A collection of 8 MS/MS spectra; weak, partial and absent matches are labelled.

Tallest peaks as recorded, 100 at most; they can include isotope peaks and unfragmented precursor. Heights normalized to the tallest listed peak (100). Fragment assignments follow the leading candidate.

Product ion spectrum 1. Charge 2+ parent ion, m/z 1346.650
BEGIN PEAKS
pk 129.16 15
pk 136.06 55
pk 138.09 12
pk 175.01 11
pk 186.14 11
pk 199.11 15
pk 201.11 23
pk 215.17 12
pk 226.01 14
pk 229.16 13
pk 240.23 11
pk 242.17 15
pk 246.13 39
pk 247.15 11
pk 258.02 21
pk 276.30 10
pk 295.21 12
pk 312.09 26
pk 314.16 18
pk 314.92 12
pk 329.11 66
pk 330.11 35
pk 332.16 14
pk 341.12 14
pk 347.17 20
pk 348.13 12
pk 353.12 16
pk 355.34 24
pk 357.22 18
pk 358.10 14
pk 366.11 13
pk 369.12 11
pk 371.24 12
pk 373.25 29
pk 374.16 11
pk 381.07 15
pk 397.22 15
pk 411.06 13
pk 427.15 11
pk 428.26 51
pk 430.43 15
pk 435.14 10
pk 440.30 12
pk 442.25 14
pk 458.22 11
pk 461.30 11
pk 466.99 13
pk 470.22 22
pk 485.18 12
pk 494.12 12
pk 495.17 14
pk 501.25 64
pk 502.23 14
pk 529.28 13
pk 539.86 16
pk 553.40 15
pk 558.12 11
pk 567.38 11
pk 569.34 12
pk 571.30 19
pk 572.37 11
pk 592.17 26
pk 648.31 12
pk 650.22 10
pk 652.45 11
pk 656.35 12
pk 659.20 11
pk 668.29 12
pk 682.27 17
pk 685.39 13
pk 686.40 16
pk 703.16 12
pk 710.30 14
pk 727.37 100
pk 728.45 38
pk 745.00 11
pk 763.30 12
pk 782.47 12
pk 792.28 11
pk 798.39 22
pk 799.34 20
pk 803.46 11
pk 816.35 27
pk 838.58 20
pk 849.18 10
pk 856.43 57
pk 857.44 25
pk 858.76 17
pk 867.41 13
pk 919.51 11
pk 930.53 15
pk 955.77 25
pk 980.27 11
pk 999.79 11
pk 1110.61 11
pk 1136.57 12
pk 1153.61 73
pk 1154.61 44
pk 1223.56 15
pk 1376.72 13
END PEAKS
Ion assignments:
- y1, 175.01
- y2, 276.30
- y3, 373.25
- y4, 501.25
- y6, 727.37
- y7, 856.43
- y10, 1153.61
- b2, 246.13
- b3, 347.17
- b6, 703.16
- b7, 816.35
- b9, 1110.61
- y10-NH3, 1136.57
- b3-H2O, 329.11
- b4-H2O, 428.26
- b5-NH3, 558.12
- b7-H2O, 798.39
- y4 isotope, 502.23
- y6 isotope, 728.45
- y7 isotope, 857.44
- y10 isotope, 1154.61
Proposed sequence: NMTVEQLLT[+79.9663]GSPTSPTVEPEKPTR 50% or NMTVEQLLTGS[+79.9663]PTSPTVEPEKPTR 35% or NMTVEQLLTGSPTS[+79.9663]PTVEPEKPTR 10%
Protein match: (E3-independent) E2 ubiquitin-conjugating enzyme UBE2O (Ube2o, Q6ZPJ3) | Protein positions: 823-846

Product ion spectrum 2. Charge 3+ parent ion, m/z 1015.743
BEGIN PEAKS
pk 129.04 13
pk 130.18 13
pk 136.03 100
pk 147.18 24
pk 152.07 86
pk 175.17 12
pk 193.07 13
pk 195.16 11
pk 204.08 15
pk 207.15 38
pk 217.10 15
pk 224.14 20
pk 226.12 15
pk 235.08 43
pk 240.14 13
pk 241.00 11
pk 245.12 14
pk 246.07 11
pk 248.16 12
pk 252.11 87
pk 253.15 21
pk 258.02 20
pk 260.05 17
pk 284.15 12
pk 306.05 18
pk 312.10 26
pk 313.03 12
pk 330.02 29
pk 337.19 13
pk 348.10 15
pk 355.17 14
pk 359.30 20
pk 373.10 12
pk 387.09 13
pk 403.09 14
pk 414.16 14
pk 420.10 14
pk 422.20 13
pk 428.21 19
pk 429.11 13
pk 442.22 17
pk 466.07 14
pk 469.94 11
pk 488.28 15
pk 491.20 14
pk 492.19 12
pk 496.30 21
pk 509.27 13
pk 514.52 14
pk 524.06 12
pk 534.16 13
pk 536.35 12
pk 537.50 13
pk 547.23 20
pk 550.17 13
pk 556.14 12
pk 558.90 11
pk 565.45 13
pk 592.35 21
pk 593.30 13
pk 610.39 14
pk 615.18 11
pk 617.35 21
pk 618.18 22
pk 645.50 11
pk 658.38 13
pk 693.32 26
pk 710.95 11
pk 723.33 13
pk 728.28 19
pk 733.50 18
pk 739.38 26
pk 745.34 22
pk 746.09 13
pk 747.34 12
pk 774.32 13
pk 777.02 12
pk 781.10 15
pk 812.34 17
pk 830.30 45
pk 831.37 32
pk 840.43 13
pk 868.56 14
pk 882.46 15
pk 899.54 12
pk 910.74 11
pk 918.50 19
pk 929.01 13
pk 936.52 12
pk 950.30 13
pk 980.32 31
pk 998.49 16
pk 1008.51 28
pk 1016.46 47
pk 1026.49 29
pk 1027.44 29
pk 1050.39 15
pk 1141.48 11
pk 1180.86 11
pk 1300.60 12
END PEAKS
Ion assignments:
- y1, 147.18
- y4, 491.20
- y5, 592.35
- y6, 693.32
- y7, 830.30
- y9, 1026.49
- b2, 252.11
- b3++, 175.17
- b4, 496.30
- b5, 610.39
- b6, 739.38
- b13++, 728.28
- y9-H2O, 1008.51
- b2-NH3, 235.08
- a2, 224.14
- a7, 840.43
Proposed sequence: HNPFNEEQAETASSDT[+79.9663]T[+79.9663]PVHTTSQEK 40% or HNPFNEEQAETAS[+79.9663]S[+79.9663]DTTPVHTTSQEK 10% or HNPFNEEQAET[+79.9663]AS[+79.9663]SDTTPVHTTSQEK 10% or HNPFNEEQAET[+79.9663]ASS[+79.9663]DTTPVHTTSQEK 10%

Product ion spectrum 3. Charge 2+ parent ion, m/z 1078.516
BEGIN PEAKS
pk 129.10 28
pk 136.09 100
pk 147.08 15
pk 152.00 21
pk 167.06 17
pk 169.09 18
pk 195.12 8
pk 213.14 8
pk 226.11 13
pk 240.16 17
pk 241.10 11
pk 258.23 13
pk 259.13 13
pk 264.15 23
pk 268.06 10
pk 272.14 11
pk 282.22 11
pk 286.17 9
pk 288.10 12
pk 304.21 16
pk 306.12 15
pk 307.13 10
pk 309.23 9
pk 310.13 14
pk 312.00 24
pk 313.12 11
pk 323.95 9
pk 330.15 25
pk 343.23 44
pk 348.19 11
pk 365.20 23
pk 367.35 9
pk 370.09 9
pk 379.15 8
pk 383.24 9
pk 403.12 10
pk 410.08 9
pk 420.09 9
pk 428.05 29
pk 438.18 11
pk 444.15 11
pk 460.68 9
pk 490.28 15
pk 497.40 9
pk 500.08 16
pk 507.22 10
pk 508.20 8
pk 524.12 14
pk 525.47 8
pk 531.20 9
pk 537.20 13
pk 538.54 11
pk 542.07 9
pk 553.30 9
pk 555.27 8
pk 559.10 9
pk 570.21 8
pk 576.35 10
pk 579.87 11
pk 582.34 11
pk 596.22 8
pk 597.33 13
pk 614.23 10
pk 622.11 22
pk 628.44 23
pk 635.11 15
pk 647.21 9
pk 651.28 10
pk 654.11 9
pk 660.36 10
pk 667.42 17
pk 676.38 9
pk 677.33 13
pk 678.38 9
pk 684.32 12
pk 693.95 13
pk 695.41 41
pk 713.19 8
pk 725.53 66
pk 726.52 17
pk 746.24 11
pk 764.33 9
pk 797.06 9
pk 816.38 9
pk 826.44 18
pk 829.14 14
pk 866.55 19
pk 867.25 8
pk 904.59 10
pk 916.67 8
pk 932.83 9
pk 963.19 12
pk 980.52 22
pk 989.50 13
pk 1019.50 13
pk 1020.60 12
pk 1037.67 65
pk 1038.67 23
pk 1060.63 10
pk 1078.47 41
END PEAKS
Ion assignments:
- y1, 147.08
- y3, 343.23
- y6, 628.44
- y7, 725.53
- y8, 826.44
- y10, 1037.67
- b2, 258.23
- b2-H2O, 240.16
- y7 isotope, 726.52
- y10 isotope, 1038.67
Proposed sequence: EKS[+79.9663]PPDQSAVPNTPPSTPVK 95%
Elemental formula: C90H147N24O35P | Calculated mass: 2155.0198 Da | Matched intensity: 19% | Protein match: Alpha-adducin (Add1, Q9QYC0) | Protein positions: 598-617

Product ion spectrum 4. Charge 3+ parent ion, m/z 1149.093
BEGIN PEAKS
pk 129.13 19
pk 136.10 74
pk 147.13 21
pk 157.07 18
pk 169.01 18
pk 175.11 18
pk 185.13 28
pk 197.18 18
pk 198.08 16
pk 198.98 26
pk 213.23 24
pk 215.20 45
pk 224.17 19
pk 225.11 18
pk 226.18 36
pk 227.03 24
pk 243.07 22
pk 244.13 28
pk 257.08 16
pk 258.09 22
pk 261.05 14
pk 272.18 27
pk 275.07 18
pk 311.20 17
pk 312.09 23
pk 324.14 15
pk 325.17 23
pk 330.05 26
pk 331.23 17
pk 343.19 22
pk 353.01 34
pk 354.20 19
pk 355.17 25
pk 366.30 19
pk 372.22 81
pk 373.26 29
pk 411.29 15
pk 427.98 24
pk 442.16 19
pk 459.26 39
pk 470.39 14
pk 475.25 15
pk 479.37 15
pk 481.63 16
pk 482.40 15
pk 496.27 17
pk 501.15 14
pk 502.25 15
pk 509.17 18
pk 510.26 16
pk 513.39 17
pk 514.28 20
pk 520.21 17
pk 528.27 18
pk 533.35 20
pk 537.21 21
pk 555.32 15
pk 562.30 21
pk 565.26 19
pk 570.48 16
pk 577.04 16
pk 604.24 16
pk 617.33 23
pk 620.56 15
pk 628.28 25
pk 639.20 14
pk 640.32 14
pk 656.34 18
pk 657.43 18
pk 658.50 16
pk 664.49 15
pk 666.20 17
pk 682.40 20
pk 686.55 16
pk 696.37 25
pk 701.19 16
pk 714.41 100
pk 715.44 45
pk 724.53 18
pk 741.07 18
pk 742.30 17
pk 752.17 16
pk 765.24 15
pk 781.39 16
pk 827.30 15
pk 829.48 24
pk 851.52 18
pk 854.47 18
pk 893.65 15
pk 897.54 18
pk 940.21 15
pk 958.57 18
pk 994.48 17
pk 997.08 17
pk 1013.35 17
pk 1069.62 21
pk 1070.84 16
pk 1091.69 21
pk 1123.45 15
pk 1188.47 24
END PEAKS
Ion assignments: nothing assigned
Proposed sequence: no reliable match

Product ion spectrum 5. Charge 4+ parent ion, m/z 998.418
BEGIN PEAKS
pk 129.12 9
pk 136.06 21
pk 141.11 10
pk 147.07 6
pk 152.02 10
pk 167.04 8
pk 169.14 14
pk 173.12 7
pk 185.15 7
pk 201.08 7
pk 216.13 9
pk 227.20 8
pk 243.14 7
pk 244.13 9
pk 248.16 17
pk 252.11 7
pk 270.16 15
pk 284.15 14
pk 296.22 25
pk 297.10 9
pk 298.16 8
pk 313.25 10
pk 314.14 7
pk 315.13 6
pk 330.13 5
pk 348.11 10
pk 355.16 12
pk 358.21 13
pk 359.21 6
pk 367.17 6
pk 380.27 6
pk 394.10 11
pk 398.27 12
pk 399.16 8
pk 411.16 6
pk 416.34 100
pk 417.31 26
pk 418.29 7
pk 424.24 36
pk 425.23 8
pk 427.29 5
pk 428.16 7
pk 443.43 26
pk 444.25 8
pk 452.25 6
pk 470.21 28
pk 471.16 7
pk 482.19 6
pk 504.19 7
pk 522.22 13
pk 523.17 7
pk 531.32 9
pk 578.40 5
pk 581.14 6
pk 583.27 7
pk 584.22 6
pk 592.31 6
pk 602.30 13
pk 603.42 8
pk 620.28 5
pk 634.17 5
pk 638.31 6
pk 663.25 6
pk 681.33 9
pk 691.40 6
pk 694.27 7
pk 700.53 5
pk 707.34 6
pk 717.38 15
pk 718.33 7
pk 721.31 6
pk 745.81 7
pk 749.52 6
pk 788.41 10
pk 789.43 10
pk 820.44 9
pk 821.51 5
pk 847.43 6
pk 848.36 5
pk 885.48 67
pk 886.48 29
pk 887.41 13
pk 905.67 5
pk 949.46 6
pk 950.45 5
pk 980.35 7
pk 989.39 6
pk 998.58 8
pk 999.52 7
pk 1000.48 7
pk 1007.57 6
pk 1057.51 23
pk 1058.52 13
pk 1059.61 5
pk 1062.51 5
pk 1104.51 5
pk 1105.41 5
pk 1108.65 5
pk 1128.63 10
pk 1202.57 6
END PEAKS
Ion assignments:
- y1, 147.07
- y2, 248.16
- y4, 416.34
- y5, 531.32
- y6, 602.30
- y7, 717.38
- y8, 788.41
- y9, 885.48
- y9++, 443.43
- y10, 1000.48
- y11, 1057.51
- y12, 1128.63
- b2, 185.15
- b5++, 270.16
- y1-H2O, 129.12
- y4-H2O, 398.27
- y25-H3PO4++, 1108.65
- b2-H2O, 167.04
- b3-H2O, 296.22
- b4-H2O, 424.24
- b5-NH3, 522.22
- b6-H2O, 592.31
- b7-H2O, 721.31
- y4 isotope, 417.31
- y7 isotope, 718.33
- y9 isotope, 886.48
- y11 isotope, 1058.52
Proposed sequence: SPEQPAESDT[+79.9663]PSELELSGHGPAAEAS[+79.9663]GAAGDPADADPATK 20% or S[+79.9663]PEQPAESDTPSELELSGHGPAAEAS[+79.9663]GAAGDPADADPATK 15% or SPEQPAESDT[+79.9663]PSELELS[+79.9663]GHGPAAEASGAAGDPADADPATK 10% or S[+79.9663]PEQPAESDT[+79.9663]PSELELSGHGPAAEASGAAGDPADADPATK 5%

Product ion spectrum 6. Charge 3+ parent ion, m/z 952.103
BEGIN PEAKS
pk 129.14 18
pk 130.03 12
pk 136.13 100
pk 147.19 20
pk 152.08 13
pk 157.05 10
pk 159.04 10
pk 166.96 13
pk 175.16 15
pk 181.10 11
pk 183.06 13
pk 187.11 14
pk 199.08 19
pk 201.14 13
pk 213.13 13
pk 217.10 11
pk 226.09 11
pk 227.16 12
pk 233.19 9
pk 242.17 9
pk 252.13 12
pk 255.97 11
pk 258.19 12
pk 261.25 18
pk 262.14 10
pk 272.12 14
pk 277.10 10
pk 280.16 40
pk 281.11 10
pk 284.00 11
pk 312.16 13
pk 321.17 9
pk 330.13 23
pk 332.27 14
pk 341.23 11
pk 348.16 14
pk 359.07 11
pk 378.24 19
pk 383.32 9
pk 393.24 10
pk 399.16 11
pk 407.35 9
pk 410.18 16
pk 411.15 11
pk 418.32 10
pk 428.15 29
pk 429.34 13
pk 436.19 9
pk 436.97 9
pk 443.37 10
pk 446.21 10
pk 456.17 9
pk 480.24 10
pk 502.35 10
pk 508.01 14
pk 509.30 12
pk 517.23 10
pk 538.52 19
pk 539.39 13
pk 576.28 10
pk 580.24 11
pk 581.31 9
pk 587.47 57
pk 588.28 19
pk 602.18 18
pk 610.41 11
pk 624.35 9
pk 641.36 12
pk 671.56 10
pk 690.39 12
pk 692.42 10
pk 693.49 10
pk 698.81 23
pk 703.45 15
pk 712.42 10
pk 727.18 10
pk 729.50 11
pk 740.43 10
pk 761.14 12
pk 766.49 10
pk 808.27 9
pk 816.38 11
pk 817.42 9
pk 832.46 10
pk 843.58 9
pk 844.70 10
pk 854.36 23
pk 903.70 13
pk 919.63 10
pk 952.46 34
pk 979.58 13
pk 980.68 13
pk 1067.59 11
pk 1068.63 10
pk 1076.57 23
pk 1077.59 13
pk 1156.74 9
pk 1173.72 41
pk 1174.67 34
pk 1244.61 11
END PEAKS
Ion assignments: nothing assigned
Proposed sequence: no peptide assigned

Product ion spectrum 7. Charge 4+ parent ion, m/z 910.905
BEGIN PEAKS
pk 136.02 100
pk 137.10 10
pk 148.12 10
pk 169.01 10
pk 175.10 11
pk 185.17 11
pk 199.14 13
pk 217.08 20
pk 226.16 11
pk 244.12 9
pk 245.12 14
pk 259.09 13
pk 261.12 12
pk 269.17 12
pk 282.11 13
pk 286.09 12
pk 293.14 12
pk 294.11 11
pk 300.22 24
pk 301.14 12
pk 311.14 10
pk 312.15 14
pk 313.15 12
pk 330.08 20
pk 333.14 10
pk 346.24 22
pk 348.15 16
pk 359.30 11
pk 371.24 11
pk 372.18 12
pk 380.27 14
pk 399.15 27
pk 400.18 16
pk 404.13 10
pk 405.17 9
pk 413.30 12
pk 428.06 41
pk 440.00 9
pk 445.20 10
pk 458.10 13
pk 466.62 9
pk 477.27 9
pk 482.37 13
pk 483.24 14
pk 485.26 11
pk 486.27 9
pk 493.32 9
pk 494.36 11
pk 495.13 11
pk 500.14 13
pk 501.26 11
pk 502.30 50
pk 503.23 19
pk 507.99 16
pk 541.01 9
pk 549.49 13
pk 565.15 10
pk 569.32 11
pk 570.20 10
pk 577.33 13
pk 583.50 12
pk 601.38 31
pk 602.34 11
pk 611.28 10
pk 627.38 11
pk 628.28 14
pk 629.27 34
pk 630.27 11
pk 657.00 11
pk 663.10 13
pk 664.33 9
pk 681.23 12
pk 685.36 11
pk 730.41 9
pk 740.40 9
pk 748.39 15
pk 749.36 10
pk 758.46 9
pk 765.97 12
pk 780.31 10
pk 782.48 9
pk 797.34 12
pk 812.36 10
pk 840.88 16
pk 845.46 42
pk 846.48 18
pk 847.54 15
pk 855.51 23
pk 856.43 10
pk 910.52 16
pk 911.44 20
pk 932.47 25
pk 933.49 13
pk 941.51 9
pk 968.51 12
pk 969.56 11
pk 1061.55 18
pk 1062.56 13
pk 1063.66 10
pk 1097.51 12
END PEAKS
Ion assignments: nothing assigned
Proposed sequence: unidentified

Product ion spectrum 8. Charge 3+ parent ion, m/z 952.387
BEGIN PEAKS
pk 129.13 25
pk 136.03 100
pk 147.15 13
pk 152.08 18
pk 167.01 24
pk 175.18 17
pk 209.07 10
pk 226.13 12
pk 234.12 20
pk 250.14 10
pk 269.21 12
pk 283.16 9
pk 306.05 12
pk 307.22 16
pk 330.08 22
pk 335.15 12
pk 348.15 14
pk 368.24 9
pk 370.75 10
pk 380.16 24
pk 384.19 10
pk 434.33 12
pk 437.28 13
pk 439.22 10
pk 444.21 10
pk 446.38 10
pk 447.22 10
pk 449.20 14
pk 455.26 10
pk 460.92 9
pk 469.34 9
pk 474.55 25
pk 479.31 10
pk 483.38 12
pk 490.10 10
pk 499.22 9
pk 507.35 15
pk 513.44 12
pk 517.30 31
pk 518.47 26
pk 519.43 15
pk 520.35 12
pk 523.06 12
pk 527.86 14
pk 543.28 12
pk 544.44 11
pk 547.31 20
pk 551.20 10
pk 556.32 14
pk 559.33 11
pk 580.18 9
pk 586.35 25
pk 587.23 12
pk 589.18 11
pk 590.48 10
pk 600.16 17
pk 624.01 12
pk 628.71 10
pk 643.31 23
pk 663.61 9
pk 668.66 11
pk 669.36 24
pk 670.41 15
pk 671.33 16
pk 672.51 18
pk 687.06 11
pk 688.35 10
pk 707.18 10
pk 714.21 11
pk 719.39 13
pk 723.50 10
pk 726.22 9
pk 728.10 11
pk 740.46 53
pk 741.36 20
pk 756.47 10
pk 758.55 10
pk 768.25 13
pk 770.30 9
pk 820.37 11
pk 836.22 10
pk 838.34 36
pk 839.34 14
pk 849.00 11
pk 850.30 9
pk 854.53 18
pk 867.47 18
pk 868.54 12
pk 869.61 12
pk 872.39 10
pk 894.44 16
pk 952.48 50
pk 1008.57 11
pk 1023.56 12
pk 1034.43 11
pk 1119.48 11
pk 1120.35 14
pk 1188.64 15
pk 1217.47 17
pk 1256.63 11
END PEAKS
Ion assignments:
- y1, 147.15
- y2, 234.12
- y5, 517.30
- y7, 741.36
- y8, 838.34
- y10, 1023.56
- y22++, 1119.48
- b2, 129.13
- y6-H3PO4, 586.35
- y7-H3PO4, 643.31
- y8-H3PO4, 740.46
- b6-H2O, 543.28
- y8-H2O or y16-H3PO4++, 820.37
- y6-H3PO4 isotope, 587.23
- y8 isotope, 839.34
Proposed sequence: GAHAHSGPTSAGSSS[+79.9663]VPS[+79.9663]PGQPGS[+79.9663]PSVSK 20% or GAHAHSGPTS[+79.9663]AGSSSVPS[+79.9663]PGQPGS[+79.9663]PSVSK 10% or GAHAHS[+79.9663]GPTSAGSSSVPS[+79.9663]PGQPGS[+79.9663]PSVSK 10% or GAHAHSGPT[+79.9663]SAGSSSVPS[+79.9663]PGQPGS[+79.9663]PSVSK 10%

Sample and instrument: Source species: Mus musculus. These spectra were measured on Orbitrap Fusion Lumos. Expect fragment mass errors of up to 0.5 m/z.